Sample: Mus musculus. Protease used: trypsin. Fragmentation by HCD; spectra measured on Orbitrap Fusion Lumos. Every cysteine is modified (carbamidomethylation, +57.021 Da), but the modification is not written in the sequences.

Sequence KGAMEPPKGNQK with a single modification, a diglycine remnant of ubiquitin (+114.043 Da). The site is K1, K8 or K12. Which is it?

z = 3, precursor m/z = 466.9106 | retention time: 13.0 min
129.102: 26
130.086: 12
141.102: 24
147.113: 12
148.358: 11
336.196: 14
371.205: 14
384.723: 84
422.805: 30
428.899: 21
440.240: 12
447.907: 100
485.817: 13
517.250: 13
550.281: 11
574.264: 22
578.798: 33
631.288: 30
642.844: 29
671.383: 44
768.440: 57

The position is K1, as in K[GG]GAMEPPKGNQK. Ion(s) y7++ at 384.723, y6 at 671.383 and y7 at 768.440: match for K1, no match for K8. When tested against y7++ at 384.723, y6 at 671.383 and y7 at 768.440, the placement at K1 holds and the placement at K12 does not.

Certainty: 99%
Identified fragments: 384.723 = y7++; 768.440 = y7; 671.383 = y6; 578.798 = y11++; 631.288 = b5; 129.102 = y1-H2O; 371.205 = b3; 336.196 = y6++; 440.240 = y8-H2O++; 147.113 = y1; 130.086 = y1-NH3; 550.281 = y10++